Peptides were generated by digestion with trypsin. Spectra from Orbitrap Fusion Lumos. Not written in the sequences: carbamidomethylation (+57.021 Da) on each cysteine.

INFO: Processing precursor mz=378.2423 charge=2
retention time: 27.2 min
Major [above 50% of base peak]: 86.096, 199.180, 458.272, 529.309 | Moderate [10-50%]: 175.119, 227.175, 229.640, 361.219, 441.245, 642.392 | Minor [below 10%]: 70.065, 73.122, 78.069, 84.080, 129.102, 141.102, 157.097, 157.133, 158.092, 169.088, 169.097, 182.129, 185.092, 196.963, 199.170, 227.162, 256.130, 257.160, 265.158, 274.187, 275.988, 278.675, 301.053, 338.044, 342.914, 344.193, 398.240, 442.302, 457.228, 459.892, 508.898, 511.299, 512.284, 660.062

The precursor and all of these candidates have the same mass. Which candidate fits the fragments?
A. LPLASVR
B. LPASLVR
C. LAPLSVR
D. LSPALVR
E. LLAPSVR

Option E. Matched b and y ions per candidate: 4 for A, 3 for B, 4 for C, 3 for D and 9 for E.

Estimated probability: 99%
Peak assignments: 175.119 (y_1); 274.187 (y_2); 361.219 (y_3); 458.272 (y_4); 229.640 (y_4++); 529.309 (y_5); 265.158 (y_5++); 642.392 (y_6); 227.175 (b_2); 158.092 (y_1-NH3); 257.160 (y_2-NH3); 344.193 (y_3-NH3); 441.245 (y_4-NH3); 511.299 (y_5-H2O); 512.284 (y_5-NH3); 199.180 (a_2); 141.102 (internal AP-CO); 157.097 (internal PS-CO); 169.097 (internal AP); 185.092 (internal PS); 256.130 (internal APS); 70.065 (immonium P); 86.096 (immonium L/I)